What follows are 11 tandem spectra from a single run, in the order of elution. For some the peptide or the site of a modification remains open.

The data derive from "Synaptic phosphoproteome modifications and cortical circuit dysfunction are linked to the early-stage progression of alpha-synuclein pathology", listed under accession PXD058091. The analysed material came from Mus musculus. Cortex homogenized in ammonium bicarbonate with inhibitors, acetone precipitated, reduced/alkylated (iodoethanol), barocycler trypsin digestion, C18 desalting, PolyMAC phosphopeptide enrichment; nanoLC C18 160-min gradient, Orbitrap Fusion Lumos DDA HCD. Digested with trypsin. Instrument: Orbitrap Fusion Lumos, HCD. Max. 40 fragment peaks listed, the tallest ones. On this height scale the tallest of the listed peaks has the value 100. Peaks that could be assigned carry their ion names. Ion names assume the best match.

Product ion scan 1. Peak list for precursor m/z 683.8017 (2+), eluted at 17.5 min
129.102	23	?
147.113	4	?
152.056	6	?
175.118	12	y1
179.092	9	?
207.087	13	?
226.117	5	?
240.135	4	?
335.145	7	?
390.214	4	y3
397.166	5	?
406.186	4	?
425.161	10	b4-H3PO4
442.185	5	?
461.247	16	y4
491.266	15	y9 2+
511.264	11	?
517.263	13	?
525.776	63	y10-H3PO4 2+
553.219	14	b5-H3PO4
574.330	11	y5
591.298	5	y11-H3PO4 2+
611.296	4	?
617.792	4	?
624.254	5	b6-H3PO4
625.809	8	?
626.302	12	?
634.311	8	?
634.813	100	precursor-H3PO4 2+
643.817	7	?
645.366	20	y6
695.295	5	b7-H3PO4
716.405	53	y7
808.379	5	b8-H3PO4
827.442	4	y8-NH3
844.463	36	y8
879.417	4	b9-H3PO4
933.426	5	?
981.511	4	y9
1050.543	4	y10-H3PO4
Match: SMS[+79.9663]HQAAIASQR (prob. 95%)
Modifications: phosphorylation on S3
Formula: C51H88N19O21PS
Cleavages seen: 8 of 11

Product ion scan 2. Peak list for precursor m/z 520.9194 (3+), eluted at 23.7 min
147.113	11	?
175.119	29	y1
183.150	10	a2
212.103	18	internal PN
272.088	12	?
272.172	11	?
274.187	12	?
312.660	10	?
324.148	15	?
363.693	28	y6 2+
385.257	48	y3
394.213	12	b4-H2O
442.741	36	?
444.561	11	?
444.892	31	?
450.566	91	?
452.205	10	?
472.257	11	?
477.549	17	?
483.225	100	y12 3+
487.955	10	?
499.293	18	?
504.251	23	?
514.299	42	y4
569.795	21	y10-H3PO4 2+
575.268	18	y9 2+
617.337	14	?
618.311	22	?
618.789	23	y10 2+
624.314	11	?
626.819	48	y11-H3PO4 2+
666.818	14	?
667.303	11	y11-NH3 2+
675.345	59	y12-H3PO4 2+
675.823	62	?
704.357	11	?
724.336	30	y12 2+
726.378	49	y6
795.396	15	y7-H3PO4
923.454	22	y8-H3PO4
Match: LPNSKQS[+79.9663]PDEPLR (prob. 98%)
Modifications: phosphorylation on S7
Formula: C63H106N19O25P
Cleavages seen: 7 of 12

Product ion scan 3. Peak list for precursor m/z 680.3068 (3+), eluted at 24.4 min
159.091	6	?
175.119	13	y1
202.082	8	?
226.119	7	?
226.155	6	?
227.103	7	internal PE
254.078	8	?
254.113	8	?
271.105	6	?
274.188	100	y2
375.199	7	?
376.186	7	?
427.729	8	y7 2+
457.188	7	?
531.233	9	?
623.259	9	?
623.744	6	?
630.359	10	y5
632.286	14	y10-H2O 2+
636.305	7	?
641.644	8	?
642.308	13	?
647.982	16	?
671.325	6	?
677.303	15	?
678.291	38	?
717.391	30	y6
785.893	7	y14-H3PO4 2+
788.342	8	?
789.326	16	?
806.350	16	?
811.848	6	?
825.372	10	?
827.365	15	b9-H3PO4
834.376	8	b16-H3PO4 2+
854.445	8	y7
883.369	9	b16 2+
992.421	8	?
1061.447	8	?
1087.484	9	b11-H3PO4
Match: SGPESGRSS[+79.9663]PYHSQLDVR (prob. 60%); else SGPESGRS[+79.9663]SPYHSQLDVR (prob. 15%); else SGPES[+79.9663]GRSSPYHSQLDVR (prob. 15%)
The peaks do not settle the modification site.

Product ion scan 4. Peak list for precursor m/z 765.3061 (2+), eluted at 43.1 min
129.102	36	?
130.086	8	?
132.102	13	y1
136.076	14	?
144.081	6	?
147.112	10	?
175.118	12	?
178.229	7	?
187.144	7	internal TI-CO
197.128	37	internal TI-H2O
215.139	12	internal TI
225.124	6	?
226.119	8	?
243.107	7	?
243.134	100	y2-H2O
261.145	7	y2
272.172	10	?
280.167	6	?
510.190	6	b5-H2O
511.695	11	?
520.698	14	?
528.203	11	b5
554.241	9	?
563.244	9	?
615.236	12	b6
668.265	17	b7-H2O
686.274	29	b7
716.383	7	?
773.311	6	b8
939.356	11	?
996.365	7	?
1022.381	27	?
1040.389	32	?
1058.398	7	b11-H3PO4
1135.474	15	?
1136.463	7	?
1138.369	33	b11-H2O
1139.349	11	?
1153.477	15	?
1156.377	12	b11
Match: SSESHSASS[+79.9663]DTIEL (prob. 85%); else SSESHSAS[+79.9663]SDTIEL (prob. 10%)
The peaks do not settle the modification site.
Modifications: phosphorylation on S9
Formula: C57H93N16O31P
Cleavages seen: 7 of 13

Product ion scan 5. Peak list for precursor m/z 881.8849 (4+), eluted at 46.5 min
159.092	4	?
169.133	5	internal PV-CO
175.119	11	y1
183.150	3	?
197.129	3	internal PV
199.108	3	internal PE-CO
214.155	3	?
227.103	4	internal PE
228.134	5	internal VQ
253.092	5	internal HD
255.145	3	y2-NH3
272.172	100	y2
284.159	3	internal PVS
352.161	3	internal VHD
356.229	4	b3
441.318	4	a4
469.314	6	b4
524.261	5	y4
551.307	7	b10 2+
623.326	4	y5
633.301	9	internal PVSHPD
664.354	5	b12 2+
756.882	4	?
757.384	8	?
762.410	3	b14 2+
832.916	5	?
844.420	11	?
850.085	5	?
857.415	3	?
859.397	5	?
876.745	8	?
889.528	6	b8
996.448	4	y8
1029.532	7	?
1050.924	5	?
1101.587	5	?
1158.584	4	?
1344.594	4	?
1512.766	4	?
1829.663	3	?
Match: KVQIPVSHPDPEPVS[+79.9663]DNEDDSYDEEVHDPR (prob. 30%); else KVQIPVSHPDPEPVSDNEDDS[+79.9663]YDEEVHDPR (prob. 30%); else KVQIPVSHPDPEPVSDNEDDSY[+79.9663]DEEVHDPR (prob. 25%)
The peaks do not settle the modification site.

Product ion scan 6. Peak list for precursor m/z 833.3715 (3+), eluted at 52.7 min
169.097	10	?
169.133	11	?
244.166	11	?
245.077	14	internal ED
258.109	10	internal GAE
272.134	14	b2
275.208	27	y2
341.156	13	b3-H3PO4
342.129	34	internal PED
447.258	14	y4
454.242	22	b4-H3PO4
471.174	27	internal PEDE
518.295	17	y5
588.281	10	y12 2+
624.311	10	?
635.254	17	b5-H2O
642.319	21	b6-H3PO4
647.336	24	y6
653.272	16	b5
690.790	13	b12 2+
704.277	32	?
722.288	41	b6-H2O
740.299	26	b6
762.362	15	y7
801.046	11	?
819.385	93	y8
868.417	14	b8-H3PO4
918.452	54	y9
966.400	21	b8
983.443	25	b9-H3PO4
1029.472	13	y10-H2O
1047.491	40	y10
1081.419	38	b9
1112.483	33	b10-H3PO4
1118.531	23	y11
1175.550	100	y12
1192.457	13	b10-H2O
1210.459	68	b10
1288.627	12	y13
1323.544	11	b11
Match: RDS[+79.9663]LTSPEDELGAEVGDEAGDKK (prob. 99%)
Modifications: phosphorylation on S3
Formula: C98H161N28O46P
Cleavages seen: 16 of 22

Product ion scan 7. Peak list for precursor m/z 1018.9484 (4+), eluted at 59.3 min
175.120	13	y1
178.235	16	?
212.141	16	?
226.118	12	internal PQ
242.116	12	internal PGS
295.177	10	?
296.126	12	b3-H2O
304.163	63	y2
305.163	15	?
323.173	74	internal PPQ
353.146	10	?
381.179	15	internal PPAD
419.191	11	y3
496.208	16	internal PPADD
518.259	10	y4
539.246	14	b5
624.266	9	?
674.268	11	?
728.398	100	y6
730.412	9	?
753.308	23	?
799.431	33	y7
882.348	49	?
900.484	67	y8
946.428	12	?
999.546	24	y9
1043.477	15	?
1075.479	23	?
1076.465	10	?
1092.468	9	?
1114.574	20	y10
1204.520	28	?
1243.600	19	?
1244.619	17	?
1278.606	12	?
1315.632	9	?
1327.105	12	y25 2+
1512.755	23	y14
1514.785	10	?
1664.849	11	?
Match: ESPPQPPADDGAEEPGSETSDAKST[+79.9663]PTAEDVTAPLVDER (prob. 25%); else ESPPQPPADDGAEEPGSETS[+79.9663]DAKSTPTAEDVTAPLVDER (prob. 15%); else ESPPQPPADDGAEEPGS[+79.9663]ETSDAKSTPTAEDVTAPLVDER (prob. 15%); else ESPPQPPADDGAEEPGSETSDAKS[+79.9663]TPTAEDVTAPLVDER (prob. 15%)
The peaks do not settle the modification site.

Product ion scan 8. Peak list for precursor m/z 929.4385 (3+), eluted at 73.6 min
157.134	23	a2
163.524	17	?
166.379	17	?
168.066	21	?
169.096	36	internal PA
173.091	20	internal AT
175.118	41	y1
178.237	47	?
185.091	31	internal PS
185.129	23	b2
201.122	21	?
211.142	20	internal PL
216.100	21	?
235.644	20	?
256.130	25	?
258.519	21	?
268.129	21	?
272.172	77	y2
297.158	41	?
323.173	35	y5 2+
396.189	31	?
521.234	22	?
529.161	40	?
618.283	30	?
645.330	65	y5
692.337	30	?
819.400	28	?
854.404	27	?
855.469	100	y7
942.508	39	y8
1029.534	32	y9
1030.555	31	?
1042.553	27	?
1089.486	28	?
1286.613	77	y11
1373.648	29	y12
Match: ALATPSTPPNS[+79.9663]PAQSPC[+57.0215]SSPLPFEPR (prob. 30%); else ALAT[+79.9663]PSTPPNSPAQSPC[+57.0215]SSPLPFEPR (prob. 30%); else ALATPST[+79.9663]PPNSPAQSPC[+57.0215]SSPLPFEPR (prob. 15%); else ALATPS[+79.9663]TPPNSPAQSPC[+57.0215]SSPLPFEPR (prob. 10%)
The peaks do not settle the modification site.

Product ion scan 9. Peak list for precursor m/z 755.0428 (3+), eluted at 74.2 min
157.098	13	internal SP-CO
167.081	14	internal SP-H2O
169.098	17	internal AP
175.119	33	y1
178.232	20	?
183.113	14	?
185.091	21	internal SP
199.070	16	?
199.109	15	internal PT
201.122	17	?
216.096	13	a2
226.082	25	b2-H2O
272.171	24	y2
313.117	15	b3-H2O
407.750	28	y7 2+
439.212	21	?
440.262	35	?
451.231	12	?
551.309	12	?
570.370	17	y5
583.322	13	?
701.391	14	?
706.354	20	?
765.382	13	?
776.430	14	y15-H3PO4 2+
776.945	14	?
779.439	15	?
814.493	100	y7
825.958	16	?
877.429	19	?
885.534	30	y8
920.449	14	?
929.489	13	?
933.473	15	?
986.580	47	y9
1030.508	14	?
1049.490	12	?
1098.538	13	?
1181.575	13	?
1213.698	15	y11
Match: ENSPSVS[+79.9663]PTANITAPFGLKPR (prob. 80%)

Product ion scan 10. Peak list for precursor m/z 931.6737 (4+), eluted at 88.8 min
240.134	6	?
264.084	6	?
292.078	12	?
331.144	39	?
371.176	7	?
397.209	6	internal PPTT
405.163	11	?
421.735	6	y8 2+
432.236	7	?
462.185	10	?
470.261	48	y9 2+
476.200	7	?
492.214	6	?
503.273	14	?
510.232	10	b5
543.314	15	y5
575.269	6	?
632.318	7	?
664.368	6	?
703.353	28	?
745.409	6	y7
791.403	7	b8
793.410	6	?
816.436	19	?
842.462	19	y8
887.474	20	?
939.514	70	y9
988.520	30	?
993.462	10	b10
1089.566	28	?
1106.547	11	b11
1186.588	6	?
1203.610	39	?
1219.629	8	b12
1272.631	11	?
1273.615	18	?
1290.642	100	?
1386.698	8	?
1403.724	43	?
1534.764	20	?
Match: GHDLSPLASDILTNTSGSMDEGDDY[+79.9663]LPPTTPAVEK (prob. 50%); else GHDLSPLASDILTNTS[+79.9663]GSMDEGDDYLPPTTPAVEK (prob. 15%); else GHDLSPLASDILTNTSGS[+79.9663]MDEGDDYLPPTTPAVEK (prob. 10%); else GHDLSPLASDILTNT[+79.9663]SGSMDEGDDYLPPTTPAVEK (prob. 5%)
The peaks do not settle the modification site.

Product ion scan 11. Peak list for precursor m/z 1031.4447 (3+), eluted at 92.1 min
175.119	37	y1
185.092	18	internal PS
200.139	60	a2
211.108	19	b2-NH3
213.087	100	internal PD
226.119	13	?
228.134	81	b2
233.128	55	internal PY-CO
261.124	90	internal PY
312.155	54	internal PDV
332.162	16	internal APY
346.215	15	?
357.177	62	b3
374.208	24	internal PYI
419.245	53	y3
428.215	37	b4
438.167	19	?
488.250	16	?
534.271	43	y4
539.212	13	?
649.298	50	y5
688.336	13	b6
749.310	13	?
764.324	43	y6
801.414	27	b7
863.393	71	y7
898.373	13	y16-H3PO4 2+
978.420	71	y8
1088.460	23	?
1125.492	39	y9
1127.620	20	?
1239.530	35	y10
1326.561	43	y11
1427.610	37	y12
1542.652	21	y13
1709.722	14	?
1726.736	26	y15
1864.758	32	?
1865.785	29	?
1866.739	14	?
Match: NLEAPYIPDVSS[+79.9663]PSDTSNFDVDDDMLR (prob. 90%)
Modifications: phosphorylation on S12
Formula: C128H195N32O53PS
Cleavages seen: 18 of 26